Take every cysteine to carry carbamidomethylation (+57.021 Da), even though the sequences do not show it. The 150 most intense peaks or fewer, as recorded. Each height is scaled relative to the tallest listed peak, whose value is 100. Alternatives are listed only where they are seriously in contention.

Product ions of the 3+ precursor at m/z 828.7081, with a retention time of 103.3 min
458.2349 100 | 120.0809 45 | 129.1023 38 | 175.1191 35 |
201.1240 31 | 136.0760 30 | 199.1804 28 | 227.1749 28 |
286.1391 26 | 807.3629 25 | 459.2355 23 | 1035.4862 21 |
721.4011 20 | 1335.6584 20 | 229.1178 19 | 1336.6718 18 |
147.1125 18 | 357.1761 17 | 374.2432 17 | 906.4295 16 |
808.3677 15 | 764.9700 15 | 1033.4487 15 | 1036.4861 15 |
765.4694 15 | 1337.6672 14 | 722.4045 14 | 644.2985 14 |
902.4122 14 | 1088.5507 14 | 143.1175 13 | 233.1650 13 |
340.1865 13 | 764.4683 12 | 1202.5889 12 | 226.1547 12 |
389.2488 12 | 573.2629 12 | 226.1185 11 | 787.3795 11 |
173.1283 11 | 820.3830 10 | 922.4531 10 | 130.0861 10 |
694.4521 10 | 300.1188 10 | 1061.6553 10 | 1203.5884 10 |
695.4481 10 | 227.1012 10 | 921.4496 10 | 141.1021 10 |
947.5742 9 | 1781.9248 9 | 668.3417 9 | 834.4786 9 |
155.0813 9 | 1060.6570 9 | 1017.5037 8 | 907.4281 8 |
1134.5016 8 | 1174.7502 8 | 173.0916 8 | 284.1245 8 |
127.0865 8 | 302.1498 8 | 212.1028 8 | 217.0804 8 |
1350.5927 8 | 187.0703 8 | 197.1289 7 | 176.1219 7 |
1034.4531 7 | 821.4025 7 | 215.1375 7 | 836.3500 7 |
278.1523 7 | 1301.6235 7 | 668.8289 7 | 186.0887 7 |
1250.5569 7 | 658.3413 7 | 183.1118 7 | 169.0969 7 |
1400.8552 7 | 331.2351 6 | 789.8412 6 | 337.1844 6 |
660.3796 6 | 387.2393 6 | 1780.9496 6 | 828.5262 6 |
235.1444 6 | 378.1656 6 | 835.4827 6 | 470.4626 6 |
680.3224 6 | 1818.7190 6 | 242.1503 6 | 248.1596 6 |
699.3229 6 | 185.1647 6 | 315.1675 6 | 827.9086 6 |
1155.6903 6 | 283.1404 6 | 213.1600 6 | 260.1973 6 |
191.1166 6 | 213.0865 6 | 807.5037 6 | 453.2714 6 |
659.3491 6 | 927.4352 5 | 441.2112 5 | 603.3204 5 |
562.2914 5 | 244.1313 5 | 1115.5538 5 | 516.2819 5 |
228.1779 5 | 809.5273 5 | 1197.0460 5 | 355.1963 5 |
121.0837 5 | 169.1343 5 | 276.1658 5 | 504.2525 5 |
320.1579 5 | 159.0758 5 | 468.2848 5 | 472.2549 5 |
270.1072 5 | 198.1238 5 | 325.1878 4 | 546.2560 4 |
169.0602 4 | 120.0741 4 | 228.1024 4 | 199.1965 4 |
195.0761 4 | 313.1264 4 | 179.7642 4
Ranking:
1. KGEETIEDMTDTVEVYADPADR (confidence 99%)
Molecular formula: C103H162N26O43S | Share of listed intensity explained: 28% | Cleavages seen: 14 of 21 | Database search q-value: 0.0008 | Measured neutral mass: 2483.102 Da | Residues the ladder does not order: K1-E3, E4-I6, D11-T12, P19-D21
Peak identities: 136.0760: Y immonium | 169.0969: b2-NH3 | 175.1191: y1 | 176.1219: y1 13C | 284.1245: internal ADP | 315.1675: b3 | 441.2112: y4-NH3 | 458.2349: y4 | 459.2355: y4 13C | 573.2629: y5 | 644.2985: y6 | 658.3413: b6 | 659.3491: b6 13C | 787.3795: b7 | 789.8412: b14^2 | 807.3629: y7 | 808.3677: y7 13C | 902.4122: b8 | 906.4295: y8 | 907.4281: y8 13C | 1033.4487: b9 | 1034.4531: b9 13C | 1035.4862: y9 | 1036.4861: y9 13C | 1134.5016: b10 | 1350.5927: b12

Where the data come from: Peptides were generated by digestion with trypsin. For these measurements the instrument was Q Exactive and fragmentation was done by HCD.